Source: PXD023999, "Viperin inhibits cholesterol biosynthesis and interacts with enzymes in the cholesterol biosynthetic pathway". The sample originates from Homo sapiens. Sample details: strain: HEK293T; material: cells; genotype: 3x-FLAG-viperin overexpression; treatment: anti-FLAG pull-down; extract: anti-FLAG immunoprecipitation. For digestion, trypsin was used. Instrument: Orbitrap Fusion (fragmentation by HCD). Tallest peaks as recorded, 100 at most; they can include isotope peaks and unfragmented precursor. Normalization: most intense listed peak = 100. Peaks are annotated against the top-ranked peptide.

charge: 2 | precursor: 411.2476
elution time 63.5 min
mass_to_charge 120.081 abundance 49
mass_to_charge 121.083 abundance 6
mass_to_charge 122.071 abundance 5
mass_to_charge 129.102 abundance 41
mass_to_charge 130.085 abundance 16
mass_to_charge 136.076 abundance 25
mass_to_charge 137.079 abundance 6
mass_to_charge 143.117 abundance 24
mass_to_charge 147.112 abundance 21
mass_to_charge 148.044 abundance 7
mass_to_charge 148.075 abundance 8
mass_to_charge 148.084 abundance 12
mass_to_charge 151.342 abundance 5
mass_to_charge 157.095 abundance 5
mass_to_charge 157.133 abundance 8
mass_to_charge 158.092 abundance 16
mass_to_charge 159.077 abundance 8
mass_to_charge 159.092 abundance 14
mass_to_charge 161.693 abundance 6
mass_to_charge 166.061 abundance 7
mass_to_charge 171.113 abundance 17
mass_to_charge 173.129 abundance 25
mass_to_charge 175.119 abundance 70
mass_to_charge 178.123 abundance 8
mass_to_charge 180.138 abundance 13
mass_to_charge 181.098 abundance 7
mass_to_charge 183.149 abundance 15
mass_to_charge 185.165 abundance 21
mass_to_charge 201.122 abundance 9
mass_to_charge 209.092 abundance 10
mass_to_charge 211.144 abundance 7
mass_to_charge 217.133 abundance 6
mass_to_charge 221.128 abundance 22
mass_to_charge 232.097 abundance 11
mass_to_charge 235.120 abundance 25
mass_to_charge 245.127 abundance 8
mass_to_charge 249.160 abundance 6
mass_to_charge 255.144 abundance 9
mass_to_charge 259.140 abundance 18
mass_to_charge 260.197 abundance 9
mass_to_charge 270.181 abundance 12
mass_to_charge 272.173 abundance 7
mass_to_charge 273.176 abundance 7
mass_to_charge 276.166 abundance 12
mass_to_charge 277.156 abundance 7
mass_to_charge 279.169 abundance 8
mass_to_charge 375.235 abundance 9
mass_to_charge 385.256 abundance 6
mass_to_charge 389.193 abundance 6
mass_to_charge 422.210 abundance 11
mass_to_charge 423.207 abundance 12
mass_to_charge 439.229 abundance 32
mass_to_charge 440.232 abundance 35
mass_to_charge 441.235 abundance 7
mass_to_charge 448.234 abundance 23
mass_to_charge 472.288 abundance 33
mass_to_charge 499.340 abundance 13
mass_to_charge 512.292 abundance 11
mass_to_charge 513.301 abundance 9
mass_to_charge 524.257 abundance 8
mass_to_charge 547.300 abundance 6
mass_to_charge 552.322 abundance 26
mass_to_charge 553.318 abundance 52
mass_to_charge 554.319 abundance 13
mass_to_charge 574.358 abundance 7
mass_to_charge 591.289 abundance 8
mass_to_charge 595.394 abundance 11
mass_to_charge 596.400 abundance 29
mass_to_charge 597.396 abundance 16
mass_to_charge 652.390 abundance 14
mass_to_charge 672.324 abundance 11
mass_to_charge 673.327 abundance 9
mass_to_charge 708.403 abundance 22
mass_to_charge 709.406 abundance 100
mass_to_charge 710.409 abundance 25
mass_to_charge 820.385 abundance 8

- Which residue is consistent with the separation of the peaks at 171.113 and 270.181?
  The gap equals 99.068 and corresponds to valine (V), which has a residue mass of 99.068.

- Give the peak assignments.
  175.12: y1 +R; 276.17: y2 +T; 439.23: y3 +Y; 708.40: y6 +GVI; 171.11: b2 +LG; 270.18: b3 +V; 158.09: y1-NH3; 259.14: y2-NH3; 143.12: a2; 136.08: Imm-Y; 137.08: Imm-Y iso1

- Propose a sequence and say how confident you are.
  LGVIYTR
Match confidence: high, 99%

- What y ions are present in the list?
  y1, y2, y3 and y6.

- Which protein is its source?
  Saccharopine dehydrogenase-like oxidoreductase (SCCPDH, Q8NBX0), residues 161 to 167.

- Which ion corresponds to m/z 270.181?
  m/z 270.181 represents b3, namely the first 3 residues (LGV), charge 1+.

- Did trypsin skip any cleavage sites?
  None were missed.